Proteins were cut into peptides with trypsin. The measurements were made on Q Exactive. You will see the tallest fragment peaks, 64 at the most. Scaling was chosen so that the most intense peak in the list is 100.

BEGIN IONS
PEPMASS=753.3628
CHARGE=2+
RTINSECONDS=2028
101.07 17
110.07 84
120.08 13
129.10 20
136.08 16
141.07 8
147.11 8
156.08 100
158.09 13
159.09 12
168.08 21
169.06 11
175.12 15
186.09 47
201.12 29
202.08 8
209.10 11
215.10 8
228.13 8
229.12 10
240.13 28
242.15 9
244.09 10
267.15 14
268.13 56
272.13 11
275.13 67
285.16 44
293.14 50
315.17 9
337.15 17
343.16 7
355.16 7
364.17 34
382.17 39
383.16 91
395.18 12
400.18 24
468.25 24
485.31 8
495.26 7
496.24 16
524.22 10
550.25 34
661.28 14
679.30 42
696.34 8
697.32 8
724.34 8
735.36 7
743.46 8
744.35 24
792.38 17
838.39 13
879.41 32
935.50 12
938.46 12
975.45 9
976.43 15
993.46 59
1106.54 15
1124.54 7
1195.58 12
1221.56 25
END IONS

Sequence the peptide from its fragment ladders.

With m/z 753.3628 and charge 2+, the precursor has a neutral mass of 1504.711 Da.

y-ion series, C-terminus onward, starting at 19.018 (water plus a proton):
y1 156.08: +137.06 = H
y2 293.14: +137.06 = H
y3 364.17: +71.03 = A
y4 550.25: +186.08 = W
y5 679.30: +129.05 = E
y6 792.38: +113.08 = L/I
y7 879.41: +87.03 = S
y8 993.46: +114.05 = N
y9 1106.54: +113.08 = L/I
y10 1221.56: +115.02 = D
MH+ exceeds the last y ion by 284.16, corresponding to a gap that could be Q + R

We read the b series from the N-terminus, starting from a proton (1.007):
b2 186.09: +185.08 = a gap that could be A + N, or G + Q
b3 285.16: +99.07 = V
b4 400.18: +115.02 = D

What the steps support is <185.08>VDLNSLEWAHH; they leave the rest open. L = Leu or Ile.

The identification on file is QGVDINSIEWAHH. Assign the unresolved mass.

Gap 185.08 -> QG (185.080)
Total: 1504.706 Da calculated, 1504.711 Da from the precursor.

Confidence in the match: confident, 99%
Fragment annotation: y1 (156.08), y2 (293.14), y3 (364.17), y4 (550.25), y5 (679.30), y6 (792.38), y7 (879.41), y8 (993.46), y9 (1106.54), y10 (1221.56), b2 (186.09), b3 (285.16), b4 (400.18), y2-H2O (275.13), y5-H2O (661.28), y8-H2O (975.45), y8-NH3 (976.43), b2-H2O (168.08), b2-NH3 (169.06), b3-H2O (267.15), b3-NH3 (268.13), b4-H2O (382.17), b4-NH3 (383.16), b5-H2O (495.26), b5-NH3 (496.24), b7-NH3 (697.32), b9-H2O (938.46), b10-H2O (1124.54), b11-H2O (1195.58), a1 (101.07), a2 (158.09), p-H2O++ (744.35), int(SI) (201.12), int(NS) (202.08), int(AH) (209.10), int(VD) (215.10), int(IN) (228.13), int(DI) (229.12), int(GVD) (272.13), int(INS) (315.17), int(DIN) (343.16), int(WAH) (395.18), int(EWAH) (524.22), imm H (110.07), imm W (159.09)